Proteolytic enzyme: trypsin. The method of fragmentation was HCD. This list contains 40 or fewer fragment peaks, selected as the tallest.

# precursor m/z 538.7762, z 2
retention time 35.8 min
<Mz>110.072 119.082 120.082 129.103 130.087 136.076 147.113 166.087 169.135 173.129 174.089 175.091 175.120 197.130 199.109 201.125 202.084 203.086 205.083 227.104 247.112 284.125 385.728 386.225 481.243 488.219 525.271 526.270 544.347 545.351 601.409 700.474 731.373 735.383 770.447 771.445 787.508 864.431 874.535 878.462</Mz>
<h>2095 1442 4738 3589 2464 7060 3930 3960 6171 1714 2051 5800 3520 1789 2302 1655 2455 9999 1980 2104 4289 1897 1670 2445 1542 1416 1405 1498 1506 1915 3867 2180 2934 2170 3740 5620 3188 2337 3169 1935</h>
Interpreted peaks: 147.11 is y1; 731.37 is y6; 247.11 is b2; 129.10 is y1-H2O; 130.09 is y1-NH3; 120.08 is immonium F
Best hit: VM[Oxidation]VPDFQPK
Reliability: 90%
Alternative assignments: none in contention
Mods: oxidation on M2 | Formula: C49H77N11O14S | Calculated mass: 1075.5372 Da | Precursor mass error: +0.6 ppm | Backbone bonds with an ion: 3 of 8 | Precursor neutral mass: 1075.538 Da | Residues whose order the peaks leave open: V1-M2, P4-P8